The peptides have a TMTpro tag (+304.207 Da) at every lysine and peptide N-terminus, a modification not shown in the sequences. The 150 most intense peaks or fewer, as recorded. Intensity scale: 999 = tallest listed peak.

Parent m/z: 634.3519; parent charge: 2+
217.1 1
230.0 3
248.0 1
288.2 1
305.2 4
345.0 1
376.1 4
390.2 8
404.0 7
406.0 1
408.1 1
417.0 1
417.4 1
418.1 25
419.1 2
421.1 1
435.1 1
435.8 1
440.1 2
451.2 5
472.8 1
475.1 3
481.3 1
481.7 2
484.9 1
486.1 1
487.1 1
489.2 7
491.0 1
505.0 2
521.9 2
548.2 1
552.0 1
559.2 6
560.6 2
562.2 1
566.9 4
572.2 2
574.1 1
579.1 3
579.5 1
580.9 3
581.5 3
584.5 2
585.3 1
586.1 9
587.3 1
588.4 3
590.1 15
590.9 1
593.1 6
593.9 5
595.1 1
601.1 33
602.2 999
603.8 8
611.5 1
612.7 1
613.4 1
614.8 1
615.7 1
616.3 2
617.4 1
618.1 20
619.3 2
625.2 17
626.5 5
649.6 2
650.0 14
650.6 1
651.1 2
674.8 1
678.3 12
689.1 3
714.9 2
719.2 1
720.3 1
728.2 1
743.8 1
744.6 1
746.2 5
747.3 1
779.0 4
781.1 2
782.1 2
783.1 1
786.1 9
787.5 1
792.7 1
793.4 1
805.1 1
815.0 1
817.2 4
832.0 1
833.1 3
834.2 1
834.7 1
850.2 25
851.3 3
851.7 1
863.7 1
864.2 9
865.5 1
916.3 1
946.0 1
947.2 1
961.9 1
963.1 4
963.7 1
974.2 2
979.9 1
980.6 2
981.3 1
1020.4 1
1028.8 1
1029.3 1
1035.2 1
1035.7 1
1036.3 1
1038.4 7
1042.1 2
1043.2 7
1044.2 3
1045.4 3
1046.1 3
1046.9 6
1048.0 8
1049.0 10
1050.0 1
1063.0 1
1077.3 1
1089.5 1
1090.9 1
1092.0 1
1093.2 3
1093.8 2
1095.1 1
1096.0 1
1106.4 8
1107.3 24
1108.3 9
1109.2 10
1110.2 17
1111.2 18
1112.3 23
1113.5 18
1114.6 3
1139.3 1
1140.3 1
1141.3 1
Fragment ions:
mz,ion
418.1,b1
419.1,b1 isotope
850.2,y8
851.3,y8 isotope
Putative IDs:
1. IAEGASM[+15.9949]LR	90%
Elemental formula: C47[13C]7H95N13[15N]2O17S | Monoisotopic mass: 1266.6927 Da | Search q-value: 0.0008 | Observed mass: 1266.689 Da

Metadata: Taxonomy: Bacillus phage SPO1. The sample: material: phage-infected cell lysate; extract: soluble protein after heat treatment (PISA); multiplexed conditions: buffer control, 3′3′-cGAMP 200 µM, 3′3′-cGG 200 µM; heat gradient 48–58 °C. The enzyme used for digestion was trypsin. Which instrument and fragmentation? Orbitrap Eclipse and CID. Fragment m/z values are accurate only to about 0.5.